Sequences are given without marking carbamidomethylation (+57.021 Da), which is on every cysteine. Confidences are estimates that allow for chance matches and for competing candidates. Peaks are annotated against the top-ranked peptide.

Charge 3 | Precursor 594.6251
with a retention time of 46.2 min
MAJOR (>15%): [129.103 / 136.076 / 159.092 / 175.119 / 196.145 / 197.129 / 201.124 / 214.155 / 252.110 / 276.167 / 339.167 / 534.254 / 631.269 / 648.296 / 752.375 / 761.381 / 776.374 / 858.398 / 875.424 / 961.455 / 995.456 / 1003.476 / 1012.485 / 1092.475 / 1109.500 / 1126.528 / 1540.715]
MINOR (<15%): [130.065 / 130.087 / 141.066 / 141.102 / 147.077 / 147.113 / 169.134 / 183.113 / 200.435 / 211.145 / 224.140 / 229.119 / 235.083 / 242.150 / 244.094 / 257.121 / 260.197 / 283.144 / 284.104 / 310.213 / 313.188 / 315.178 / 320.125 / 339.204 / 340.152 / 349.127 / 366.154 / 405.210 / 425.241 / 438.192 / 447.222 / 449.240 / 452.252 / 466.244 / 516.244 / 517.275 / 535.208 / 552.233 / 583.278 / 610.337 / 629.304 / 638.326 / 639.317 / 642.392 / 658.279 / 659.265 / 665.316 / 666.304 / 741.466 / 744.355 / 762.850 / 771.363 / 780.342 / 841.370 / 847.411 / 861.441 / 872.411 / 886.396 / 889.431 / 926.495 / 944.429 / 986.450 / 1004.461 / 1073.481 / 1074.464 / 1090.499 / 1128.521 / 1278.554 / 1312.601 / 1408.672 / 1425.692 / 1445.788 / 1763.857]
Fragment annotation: y1 = 175.119, y2 = 276.167, y3 = 405.210, y4 = 534.254, y5 = 648.296, y6 = 761.381, y7 = 875.424, y8 = 1012.485, y9 = 1126.528, y10 = 1312.601, y11 = 1425.692, y12 = 1540.715, b2 = 242.150, y4-H2O = 516.244, y5-NH3 = 631.269, y6-NH3 = 744.355, y7-NH3 = 858.398, y8-NH3 = 995.456, y9-NH3 = 1109.500, y11-NH3 = 1408.672, b2-H2O = 224.140, b3-H2O = 339.167, b3-NH3 = 340.152, b4-H2O = 452.252, b5-H2O = 638.326, b5-NH3 = 639.317, b6-H2O = 752.375, b7-H2O = 889.431, b8-H2O = 1003.476, b8-NH3 = 1004.461, a2 = 214.155, internal LD-CO = 201.124, internal LD = 229.119, internal NE = 244.094, internal NH = 252.110, internal NHN = 366.154, internal WNH = 438.192, internal WNHN = 552.233, imm. W = 159.092
Best candidate: QLDLWNHNINEETR, probability 99%
Mods: none | Elemental formula: C76H116N24O26 | Error: +2.4 ppm | Bonds covered: 12 of 13 | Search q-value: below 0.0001 | Precursor neutral mass: 1780.853 Da

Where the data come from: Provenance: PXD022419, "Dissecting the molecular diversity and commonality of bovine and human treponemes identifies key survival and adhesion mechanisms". Sample details: organism: Treponema phagedenis; material: cell pellet. Digest: trypsin. These spectra were measured on Q Exactive.